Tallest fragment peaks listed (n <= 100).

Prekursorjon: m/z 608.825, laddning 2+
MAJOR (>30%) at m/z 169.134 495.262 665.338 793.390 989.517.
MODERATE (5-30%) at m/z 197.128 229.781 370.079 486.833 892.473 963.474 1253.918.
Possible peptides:
1) AGVPVQNYVNR (confidence 90%)
Modified residues: none
Formula: C53H85N17O16
Theoretical neutral mass: 1215.6360 Da
Backbone bonds with an ion: 3 of 10
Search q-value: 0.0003
Protein's organism: Eubacterium maltosivorans
Measured neutral mass: 1215.635 Da
Order not shown by the fragments: A1-V3, P4-V5, N7-R11
Peak assignments: 665.338 y5; 793.390 y6; 989.517 y8; 495.262 y8²⁺; 169.134 internal VP-CO; 197.128 internal VP

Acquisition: Species: Eubacterium maltosivorans. Sample conditions: material: cells; medium: basal medium with 2.5 g/L peptone and 2.5 g/L yeast extract; treatment: carnitine; dose: 20 mM; time: late exponential phase. The proteins had been digested by trypsin. Instrument: Orbitrap Exploris 480, HCD.